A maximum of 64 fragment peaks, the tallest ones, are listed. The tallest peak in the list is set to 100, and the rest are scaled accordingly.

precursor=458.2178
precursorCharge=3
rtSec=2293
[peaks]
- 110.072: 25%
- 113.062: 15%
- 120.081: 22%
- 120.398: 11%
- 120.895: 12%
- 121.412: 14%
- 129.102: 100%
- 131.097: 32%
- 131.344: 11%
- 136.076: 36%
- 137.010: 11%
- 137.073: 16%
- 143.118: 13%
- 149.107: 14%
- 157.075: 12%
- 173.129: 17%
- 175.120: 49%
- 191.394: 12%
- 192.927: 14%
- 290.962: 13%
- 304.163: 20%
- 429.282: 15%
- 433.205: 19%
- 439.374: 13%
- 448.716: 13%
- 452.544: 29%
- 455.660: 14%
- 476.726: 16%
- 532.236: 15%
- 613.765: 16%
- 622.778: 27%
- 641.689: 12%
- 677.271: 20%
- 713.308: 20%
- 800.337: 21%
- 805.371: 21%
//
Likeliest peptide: KYEFKDEEER, 99%
Modifications: none; Monoisotopic mass: 1371.6307 Da; Explained intensity: 37%; Backbone bonds with an ion: 7 of 9; Precursor neutral mass: 1371.632 Da; Order taken from the database: Y2-E3, D6-E7
Assignments: y1 at 175.120; y2 at 304.163; y3 at 433.205; y5 at 677.271; y6 at 805.371; y7^2 at 476.726; y9^2 at 622.778; y8-H2O^2 at 532.236; prec-NH3^3 at 452.544; immonium F at 120.081; immonium Y at 136.076

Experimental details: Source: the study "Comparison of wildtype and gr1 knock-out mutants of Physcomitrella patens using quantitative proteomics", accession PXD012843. In terms of species, the sample is from Physcomitrium patens. The sample: material: protonema; treatment: low light; mixed genotypes: wild type background (plastid roGFP2 sensor line) and gr1 knockout. Proteins were proteolysed with trypsin. Recorded with HCD fragmentation (instrument: Q Exactive).